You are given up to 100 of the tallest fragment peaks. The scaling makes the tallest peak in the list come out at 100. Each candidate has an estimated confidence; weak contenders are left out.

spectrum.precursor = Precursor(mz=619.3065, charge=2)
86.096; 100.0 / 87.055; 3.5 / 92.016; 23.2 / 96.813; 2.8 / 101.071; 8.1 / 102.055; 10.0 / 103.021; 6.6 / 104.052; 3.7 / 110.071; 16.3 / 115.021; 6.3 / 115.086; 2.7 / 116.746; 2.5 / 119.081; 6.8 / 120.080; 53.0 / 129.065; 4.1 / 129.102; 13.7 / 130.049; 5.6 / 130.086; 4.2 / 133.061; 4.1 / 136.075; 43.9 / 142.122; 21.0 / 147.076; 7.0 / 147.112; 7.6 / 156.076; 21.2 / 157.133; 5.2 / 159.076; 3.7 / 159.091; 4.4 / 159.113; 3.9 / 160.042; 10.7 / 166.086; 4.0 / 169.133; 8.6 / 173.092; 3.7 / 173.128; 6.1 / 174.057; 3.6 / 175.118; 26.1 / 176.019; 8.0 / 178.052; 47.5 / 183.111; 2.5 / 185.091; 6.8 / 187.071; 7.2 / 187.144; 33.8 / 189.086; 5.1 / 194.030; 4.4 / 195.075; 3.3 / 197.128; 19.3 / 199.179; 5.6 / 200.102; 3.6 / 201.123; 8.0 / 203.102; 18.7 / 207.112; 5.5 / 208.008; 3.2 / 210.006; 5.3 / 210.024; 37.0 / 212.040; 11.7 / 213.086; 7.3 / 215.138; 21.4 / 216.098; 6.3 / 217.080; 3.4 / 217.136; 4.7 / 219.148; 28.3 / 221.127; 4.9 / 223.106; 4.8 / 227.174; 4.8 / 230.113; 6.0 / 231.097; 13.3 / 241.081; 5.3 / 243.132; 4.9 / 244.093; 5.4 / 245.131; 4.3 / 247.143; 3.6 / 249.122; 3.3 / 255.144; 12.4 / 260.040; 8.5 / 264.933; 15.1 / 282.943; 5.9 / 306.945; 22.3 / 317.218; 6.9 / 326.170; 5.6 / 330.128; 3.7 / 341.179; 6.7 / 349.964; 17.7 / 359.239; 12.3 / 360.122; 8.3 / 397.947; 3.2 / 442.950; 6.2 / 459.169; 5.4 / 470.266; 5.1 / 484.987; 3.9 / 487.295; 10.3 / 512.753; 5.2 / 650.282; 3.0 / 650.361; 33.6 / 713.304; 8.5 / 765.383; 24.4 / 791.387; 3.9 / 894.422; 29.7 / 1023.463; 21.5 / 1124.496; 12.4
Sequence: ITEEDYQALR
Certainty: 99%
Lower-ranked matches: nothing close
Mods: none
Chemical formula: C53H84N14O20
Precursor error: -0.1 ppm
Backbone bonds with an ion: 7 of 9
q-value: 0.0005
Neutral mass: 1236.598 Da
Explained peaks: 86.096: imm L/I | 101.071: imm Q | 102.055: imm E | 136.075: imm Y | 175.118: y1 | 187.144: a2 | 197.128: b2-H2O | 215.138: b2 | 326.170: b3-H2O | 359.239: y3 | 470.266: y4-NH3 | 487.295: y4 | 650.361: y5 | 765.383: y6 | 894.422: y7 | 1023.463: y8

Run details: The sample was prepared from Mus musculus. Testis lysates immunoprecipitated with calmodulin 1/2/3 antibody cross-linked to Protein A/G magnetic beads; eluents analysed by nanoLC-MS/MS on Q Exactive HF(-X), HCD; MaxQuant LFQ. Sample details: strain: C57BL/6J; material: testis; time: 8 weeks of age; extract: calmodulin immunoprecipitation eluate. Proteins were proteolysed with trypsin. Acquisition was done on Q Exactive HF. Fragment m/z values are singly charged equivalents where a charge could be assigned, and as recorded otherwise.